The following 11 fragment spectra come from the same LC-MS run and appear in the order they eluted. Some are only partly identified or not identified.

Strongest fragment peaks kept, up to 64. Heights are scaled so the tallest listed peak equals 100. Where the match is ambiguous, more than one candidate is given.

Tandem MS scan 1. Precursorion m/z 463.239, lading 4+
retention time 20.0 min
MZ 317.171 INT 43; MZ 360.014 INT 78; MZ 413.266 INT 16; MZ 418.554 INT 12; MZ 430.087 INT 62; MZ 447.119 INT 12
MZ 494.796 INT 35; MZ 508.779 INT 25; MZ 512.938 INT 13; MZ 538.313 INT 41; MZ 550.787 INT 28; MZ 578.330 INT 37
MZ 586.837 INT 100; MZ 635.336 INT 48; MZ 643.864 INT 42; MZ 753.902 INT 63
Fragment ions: 413.266 y7++ | 494.796 y8++ +Y | 538.313 y9++ +S | 586.837 y10++ +P | 643.864 y11++ +N | 753.902 y13++ +GY | 578.330 y10-NH3++ | 635.336 y11-NH3++
Best match: VDEGYNPSYGARPLRR
Est. probability: 90%
Other possibilities: none close

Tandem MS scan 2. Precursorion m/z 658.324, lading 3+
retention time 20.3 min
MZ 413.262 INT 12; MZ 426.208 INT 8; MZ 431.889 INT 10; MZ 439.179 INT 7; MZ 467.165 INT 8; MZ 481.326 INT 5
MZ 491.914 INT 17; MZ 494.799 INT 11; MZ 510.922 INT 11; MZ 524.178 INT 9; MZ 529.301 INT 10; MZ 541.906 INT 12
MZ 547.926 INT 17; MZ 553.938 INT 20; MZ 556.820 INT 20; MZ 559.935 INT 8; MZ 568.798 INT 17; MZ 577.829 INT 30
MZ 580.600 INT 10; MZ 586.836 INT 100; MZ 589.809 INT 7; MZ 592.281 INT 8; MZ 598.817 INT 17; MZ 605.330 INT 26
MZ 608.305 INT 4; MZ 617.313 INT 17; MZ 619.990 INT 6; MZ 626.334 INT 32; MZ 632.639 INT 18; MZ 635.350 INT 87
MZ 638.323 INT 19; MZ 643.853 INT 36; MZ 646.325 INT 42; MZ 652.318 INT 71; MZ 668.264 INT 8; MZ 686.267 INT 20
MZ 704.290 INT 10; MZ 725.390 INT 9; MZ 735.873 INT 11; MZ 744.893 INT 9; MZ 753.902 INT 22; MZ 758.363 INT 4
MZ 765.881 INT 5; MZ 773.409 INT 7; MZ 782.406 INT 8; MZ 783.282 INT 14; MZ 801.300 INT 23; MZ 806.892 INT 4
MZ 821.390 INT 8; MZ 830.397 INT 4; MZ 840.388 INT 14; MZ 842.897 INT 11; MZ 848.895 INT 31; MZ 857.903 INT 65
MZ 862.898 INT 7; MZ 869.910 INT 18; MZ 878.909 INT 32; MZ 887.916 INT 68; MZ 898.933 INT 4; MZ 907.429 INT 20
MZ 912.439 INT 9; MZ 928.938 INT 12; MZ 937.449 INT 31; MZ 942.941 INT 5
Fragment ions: 413.262 y7++ | 494.799 y8++ +Y | 586.836 y10++ +PS | 643.853 y11++ +N | 725.390 y12++ +Y | 753.902 y13++ +G | 830.397 y14++ +E[+23.9581] | 553.938 y14+++ | 887.916 y15++ +D | 592.281 y15+++ | 937.449 y16++ +V | 801.300 b7 | 529.301 y9-H2O++ | 577.829 y10-H2O++ | 635.350 y11-NH3++ | 744.893 y13-H2O++ | 821.390 y14-H2O++ | 878.909 y15-H2O++ | 928.938 y16-NH3++ | 783.282 b7-H2O | 652.318 precursor-H2O+++
Best match: VVDEGYNPSYGARPLRR, carrying an aluminium ion in place of three protons (+23.958 Da) at an undetermined site
Est. probability: 90%
Other possibilities: none close

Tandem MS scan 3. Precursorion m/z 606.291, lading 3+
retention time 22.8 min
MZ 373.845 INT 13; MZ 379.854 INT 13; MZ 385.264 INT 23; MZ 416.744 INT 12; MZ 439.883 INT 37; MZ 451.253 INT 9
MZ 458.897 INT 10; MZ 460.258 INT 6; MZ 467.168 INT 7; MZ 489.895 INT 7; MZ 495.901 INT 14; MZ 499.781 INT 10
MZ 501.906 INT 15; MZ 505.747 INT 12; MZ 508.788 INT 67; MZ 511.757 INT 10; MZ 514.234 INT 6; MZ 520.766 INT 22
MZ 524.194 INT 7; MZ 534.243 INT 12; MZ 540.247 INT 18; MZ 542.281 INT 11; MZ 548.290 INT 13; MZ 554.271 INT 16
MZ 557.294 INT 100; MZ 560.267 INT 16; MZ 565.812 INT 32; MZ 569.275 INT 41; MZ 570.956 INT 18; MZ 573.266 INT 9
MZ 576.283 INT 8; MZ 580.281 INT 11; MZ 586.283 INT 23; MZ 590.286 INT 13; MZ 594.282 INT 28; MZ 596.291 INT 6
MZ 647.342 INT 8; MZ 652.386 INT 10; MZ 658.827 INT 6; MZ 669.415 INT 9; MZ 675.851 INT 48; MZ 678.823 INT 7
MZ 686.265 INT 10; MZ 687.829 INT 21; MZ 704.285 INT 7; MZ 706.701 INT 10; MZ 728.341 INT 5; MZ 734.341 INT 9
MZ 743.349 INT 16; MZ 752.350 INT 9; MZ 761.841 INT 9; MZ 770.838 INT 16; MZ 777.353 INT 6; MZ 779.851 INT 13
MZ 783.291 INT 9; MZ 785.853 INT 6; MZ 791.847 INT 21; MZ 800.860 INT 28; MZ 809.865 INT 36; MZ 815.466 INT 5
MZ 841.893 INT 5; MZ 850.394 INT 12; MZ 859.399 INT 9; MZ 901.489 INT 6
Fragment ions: 669.415 y6 | 416.744 y7++ +Y | 460.258 y8++ +S | 508.788 y9++ +P | 565.812 y10++ +N | 647.342 y11++ +Y | 675.851 y12++ +G | 752.350 y13++ +E[+23.9581] | 501.906 y13+++ | 809.865 y14++ +D | 540.247 y14+++ | 859.399 y15++ +V | 573.266 y15+++ | 467.168 b4 | 524.194 b5 +G | 652.386 y6-NH3 | 451.253 y8-H2O++ | 499.781 y9-H2O++ | 557.294 y10-NH3++ | 743.349 y13-H2O++ | 800.860 y14-H2O++ | 850.394 y15-H2O++ | 783.291 b7-H2O
Best match: VVDEGYNPSYGARPLR and an aluminium ion in place of three protons (+23.958 Da), position not fixed by the fragments
Est. probability: 90%
Other possibilities: none close

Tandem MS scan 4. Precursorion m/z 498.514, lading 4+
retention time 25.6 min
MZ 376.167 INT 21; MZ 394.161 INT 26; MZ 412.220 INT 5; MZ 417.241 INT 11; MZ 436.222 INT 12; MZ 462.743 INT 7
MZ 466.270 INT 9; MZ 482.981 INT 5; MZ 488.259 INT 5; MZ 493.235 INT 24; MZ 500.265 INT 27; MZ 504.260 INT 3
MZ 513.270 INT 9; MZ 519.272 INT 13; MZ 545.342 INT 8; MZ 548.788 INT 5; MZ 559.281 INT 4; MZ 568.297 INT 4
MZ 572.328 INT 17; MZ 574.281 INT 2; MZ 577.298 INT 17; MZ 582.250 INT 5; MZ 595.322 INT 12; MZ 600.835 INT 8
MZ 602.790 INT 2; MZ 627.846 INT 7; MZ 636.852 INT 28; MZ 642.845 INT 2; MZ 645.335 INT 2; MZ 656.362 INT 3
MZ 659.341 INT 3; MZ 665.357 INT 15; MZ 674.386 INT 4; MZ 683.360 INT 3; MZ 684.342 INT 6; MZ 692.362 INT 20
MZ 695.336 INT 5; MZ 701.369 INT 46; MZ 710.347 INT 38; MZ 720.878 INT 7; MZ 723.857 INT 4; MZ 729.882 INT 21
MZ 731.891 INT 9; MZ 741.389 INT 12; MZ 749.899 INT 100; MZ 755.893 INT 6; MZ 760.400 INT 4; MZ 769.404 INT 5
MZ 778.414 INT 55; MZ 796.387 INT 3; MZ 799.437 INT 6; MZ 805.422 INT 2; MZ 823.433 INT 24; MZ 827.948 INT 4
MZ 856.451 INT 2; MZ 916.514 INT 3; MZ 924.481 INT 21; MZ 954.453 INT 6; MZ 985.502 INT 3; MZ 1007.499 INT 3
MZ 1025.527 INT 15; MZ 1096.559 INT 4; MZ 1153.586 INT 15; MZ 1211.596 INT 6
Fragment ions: 417.241 y3 +ELR | 545.342 y4 +K | 674.386 y5 +E | 916.514 y7 +EL | 572.328 y9++ +AR | 636.852 y10++ +E | 701.369 y11++ +E | 749.899 y12++ +P | 500.265 y12+++ | 799.437 y13++ +V | 602.790 b10++ | 659.341 b11++ +L | 723.857 b12++ +E | 627.846 y10-H2O++ | 692.362 y11-H2O++ | 741.389 y12-NH3++ | 376.167 b3-H2O
Best match: H[+57.0215]AQVPEEARELEKELR
Est. probability: 30%
Other possibilities: [+57.0215]-HAQVPEEARELEKELR (25%); HAQVPE[+57.0215]EARELEKELR (10%); another sequence or form (35%)

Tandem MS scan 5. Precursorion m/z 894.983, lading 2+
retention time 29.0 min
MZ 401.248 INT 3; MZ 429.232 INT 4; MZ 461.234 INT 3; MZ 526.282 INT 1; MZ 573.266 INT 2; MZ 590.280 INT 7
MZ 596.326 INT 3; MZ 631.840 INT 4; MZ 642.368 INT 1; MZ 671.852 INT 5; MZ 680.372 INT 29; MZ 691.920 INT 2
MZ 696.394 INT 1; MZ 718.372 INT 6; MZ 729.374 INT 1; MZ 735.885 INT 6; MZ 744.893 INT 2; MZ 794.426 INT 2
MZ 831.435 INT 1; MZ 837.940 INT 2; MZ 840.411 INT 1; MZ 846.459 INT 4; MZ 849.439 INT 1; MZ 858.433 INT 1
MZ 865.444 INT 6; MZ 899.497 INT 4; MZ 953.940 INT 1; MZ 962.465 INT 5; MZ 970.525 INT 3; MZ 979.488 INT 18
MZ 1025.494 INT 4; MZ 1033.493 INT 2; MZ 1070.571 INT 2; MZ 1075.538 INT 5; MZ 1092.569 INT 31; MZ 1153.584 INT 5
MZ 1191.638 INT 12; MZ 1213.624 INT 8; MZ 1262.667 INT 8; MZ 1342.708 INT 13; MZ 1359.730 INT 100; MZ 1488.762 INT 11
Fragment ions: 461.234 y4 | 590.280 y5 +E | 718.372 y6 +K | 865.444 y7 +F | 979.488 y8 +N | 1092.569 y9 +L | 1191.638 y10 +V | 596.326 y10++ | 1262.667 y11 +A | 631.840 y11++ | 1359.730 y12 +P | 680.372 y12++ | 1488.762 y13 +E | 744.893 y13++ | 794.426 y14++ +V | 837.940 y15++ +S | 429.232 b4 | 526.282 b5 +P | 696.394 b7 +AV | 962.465 y8-NH3 | 1075.538 y9-NH3 | 1342.708 y12-NH3 | 671.852 y12-NH3++ | 735.885 y13-H2O++
Best match: ISVEPAVLNFKEANEK picked at isotope +1
Est. probability: 99%
Other possibilities: none close

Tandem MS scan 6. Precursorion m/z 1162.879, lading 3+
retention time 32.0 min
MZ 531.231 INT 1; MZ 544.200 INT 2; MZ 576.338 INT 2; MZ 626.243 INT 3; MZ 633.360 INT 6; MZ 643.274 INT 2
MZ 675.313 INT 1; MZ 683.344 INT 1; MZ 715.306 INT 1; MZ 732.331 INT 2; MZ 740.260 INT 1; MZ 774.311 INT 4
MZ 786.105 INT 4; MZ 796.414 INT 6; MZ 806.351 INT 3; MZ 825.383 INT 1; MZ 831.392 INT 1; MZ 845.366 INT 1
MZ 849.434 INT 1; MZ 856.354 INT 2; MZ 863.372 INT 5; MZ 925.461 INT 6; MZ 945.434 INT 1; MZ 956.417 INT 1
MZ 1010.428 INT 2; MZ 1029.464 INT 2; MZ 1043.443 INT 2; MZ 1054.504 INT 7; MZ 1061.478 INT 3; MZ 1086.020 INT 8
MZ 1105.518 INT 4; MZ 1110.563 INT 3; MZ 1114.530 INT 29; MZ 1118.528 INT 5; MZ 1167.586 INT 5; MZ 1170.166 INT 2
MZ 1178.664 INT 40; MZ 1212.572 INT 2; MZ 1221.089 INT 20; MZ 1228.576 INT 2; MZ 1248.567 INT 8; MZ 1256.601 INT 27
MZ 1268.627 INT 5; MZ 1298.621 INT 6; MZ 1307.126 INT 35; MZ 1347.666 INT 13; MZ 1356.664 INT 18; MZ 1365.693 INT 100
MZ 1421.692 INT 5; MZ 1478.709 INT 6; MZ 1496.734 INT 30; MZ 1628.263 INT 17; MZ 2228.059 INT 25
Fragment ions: 576.338 y5 | 633.360 y6 +G | 796.414 y7 +Y | 925.461 y8 +E | 1054.504 y9 +E | 1167.586 y10 +L | 1268.627 y11 +T | 1365.693 y12 +P | 683.344 y12++ | 1496.734 y13 +M | 1086.020 y21++ | 2228.059 y22 +G | 1114.530 y22++ | 1421.692 y28++ | 1478.709 y29++ +N | 531.231 b5 | 774.311 b7 +NE | 1061.478 b22++ | 1347.666 y12-H2O | 1105.518 y22-H2O++ | 1212.572 y24-H2O++ | 1248.567 y25-NH3++ | 1298.621 y26-H2O++ | 856.354 b8-NH3 | 956.417 b9-H2O
Best match: MVGENNEVTAS[+27.9949]VGGGSSGNSKMPTLEEYGTNLTK
Est. probability: 35%
Other possibilities: another sequence or form (65%)

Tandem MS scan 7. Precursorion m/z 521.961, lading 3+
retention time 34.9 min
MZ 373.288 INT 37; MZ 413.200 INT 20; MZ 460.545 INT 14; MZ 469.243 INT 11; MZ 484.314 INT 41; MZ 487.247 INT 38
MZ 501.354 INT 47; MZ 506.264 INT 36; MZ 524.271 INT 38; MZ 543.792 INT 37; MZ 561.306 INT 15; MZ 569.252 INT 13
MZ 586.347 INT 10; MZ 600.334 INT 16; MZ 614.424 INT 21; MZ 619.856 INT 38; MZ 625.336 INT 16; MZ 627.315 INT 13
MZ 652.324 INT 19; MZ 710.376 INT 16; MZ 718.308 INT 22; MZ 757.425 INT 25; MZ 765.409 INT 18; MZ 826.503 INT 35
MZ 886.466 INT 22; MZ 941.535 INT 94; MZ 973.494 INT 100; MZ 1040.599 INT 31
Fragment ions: 373.288 y3 +ILK | 614.424 y5 +IQ | 941.535 y8 +D[-18.0106]ET | 1040.599 y9 +V | 619.856 y11++ +PT | 524.271 b5 | 484.314 y4-NH3 | 826.503 y7-H2O | 506.264 b5-H2O
Best match: VPEPTVD[-18.0106]ETIQILK
Est. probability: 20%
Other possibilities: VPEPTVDE[-18.0106]TIQILK (10%); VPEPTVDET[-18.0106]IQILK (10%); another sequence or form (60%)

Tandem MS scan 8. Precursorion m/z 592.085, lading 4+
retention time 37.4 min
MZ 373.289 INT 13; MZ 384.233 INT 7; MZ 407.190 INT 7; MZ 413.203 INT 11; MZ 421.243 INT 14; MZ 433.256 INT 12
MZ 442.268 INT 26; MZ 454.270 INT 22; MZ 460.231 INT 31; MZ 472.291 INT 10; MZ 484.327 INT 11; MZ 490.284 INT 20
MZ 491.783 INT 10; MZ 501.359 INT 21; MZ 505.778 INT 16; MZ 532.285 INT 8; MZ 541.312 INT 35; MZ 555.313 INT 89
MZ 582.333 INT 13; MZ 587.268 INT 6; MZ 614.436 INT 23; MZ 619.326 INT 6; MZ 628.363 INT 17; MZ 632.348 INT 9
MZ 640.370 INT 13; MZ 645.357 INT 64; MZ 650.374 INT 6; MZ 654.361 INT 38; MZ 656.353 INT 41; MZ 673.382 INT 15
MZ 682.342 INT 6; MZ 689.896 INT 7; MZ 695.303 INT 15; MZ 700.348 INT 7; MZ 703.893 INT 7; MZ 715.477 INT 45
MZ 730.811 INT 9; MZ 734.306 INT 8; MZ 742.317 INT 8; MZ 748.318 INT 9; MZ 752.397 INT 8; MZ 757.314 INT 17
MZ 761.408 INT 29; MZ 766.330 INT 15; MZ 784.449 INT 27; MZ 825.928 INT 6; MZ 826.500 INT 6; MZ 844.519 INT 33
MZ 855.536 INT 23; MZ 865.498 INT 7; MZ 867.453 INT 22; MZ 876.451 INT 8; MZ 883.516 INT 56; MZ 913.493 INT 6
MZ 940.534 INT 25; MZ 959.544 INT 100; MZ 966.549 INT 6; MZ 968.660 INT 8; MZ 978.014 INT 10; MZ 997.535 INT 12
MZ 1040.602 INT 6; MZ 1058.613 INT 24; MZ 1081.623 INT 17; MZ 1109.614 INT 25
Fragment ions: 715.477 y6 | 844.519 y7 +E | 959.544 y8 +D | 1058.613 y9 +V | 460.231 b3 +[+27.9949]-RFQ | 656.353 b5 +PV | 784.449 b6 +K | 883.516 b7 +V | 442.268 b7++ | 1109.614 b9 +PE | 555.313 b9++ | 654.361 b11++ +PT | 703.893 b12++ +V | 761.408 b13++ +D | 825.928 b14++ +E | 876.451 b15++ +T | 826.500 y7-H2O | 1040.602 y9-H2O | 865.498 b7-H2O | 433.256 b7-H2O++ | 645.357 b11-H2O++ | 752.397 b13-H2O++ | 867.453 b15-H2O++ | 1081.623 a9 | 413.203 int(PTVD) | 454.270 int(KVPE)
Best match: [+27.9949]-RFQPVKVPEPTVDETIQILK
Est. probability: 55%
Other possibilities: another sequence or form (45%)

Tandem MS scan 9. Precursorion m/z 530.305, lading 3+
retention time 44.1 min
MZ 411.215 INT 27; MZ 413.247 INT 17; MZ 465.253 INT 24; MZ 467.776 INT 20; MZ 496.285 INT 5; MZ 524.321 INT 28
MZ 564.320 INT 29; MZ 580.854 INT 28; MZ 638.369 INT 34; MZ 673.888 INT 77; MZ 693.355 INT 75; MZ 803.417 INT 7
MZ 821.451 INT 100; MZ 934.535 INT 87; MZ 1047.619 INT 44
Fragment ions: 564.320 y4 | 693.355 y5 +E | 821.451 y6 +K | 934.535 y7 +L | 467.776 y7++ | 1047.619 y8 +L | 580.854 y9++ +I | 638.369 y10++ +D | 673.888 y11++ +A
Best match: EIADILLKEVFE[+14.0157]R
Est. probability: 70%
Other possibilities: EIADILLKEVFER[+14.0157] (15%); another sequence or form (15%)

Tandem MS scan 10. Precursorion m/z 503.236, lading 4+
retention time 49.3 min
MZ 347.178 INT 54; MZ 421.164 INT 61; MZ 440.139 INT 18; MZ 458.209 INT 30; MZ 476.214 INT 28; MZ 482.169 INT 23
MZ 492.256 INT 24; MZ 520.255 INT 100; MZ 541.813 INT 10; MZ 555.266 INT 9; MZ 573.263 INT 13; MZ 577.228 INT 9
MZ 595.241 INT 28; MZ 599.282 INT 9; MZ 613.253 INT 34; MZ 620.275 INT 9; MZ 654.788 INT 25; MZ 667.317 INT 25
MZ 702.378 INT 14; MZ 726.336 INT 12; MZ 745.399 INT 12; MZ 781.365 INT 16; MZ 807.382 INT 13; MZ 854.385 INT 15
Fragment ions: 613.253 y5 | 726.336 y6 +I | 854.385 y7 +Q | 520.255 b5 | 667.317 b6 +F | 781.365 b7 +N | 595.241 y5-H2O | 492.256 a5 | 476.214 int(DVFN) | 573.263 int(PDVFN)
Best match: AHPDVFNMMLQILEDGR + an aluminium ion in place of three protons (+23.958 Da) (site open)
Est. probability: 40%
Other possibilities: another sequence or form (60%)

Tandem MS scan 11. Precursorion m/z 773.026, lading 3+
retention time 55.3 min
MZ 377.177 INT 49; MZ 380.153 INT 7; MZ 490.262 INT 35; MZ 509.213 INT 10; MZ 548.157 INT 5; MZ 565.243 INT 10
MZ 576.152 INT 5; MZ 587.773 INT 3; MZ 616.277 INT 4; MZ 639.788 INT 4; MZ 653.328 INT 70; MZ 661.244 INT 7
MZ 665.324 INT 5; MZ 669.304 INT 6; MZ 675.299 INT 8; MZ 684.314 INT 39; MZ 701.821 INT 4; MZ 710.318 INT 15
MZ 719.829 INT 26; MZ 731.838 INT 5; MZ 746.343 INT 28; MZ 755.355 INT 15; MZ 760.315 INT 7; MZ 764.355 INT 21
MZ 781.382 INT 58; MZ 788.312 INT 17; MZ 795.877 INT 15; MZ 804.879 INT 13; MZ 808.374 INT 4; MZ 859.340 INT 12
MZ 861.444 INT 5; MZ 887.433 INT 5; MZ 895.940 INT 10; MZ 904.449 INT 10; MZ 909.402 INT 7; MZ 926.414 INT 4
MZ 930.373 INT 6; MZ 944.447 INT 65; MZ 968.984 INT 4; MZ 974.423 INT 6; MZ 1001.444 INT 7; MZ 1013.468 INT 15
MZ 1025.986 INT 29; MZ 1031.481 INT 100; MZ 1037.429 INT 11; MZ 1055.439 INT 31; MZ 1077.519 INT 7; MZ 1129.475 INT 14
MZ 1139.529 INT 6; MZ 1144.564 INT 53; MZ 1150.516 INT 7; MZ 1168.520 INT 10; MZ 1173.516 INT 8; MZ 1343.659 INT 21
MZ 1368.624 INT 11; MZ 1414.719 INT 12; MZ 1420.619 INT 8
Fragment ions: no ion series assigned
Best match: no peptide assigned

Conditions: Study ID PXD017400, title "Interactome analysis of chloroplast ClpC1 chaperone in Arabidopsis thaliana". Biological source: Arabidopsis thaliana. Sample details: material: rosette leaf, StrepTactin affinity eluate. For digestion, trypsin was used. Instrument used: Q Exactive.